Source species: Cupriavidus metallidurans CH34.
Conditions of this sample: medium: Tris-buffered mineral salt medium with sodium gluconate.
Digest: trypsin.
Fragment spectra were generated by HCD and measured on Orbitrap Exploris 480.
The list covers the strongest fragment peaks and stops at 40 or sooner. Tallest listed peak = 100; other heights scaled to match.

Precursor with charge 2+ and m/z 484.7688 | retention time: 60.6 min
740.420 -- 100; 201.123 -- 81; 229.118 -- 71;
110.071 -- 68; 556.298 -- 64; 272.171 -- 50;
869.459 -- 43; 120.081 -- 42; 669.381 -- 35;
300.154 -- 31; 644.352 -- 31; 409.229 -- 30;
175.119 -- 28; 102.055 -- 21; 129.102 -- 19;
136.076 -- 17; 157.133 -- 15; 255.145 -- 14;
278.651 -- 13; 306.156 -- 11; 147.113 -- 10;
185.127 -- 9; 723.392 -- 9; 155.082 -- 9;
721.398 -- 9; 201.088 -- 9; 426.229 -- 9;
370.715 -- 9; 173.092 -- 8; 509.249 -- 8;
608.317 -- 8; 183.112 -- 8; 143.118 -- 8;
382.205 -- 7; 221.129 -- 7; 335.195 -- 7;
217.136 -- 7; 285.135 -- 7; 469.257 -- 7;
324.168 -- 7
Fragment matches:
y_1	175.12
y_2	272.17
y_3	409.23
y_4	556.30
y_4++	278.65
y_5	669.38
y_5++	335.20
y_6	740.42
y_6++	370.72
y_7	869.46
b_2	229.12
b_3	300.15
y_2-NH3	255.15
y_6-NH3	723.39
y_7-H2O++	426.23
a_2	201.12
internal-AL-CO	157.13
internal-EA-CO	173.09
internal-AL	185.13
internal-EA	201.09
internal-FH	285.14
internal-ALFH	469.26
immonium E	102.06
immonium H	110.07
immonium F	120.08
Matches:
  VEALFHPR	high
Molecular formula: C45H69N13O11
Backbone bonds with an ion: 7 of 7
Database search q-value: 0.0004
Protein: Phenylalanine--tRNA ligase beta subunit (pheT, Q1LP75)
Location: 636-643
Species: Cupriavidus metallidurans
Measured neutral mass: 967.523 Da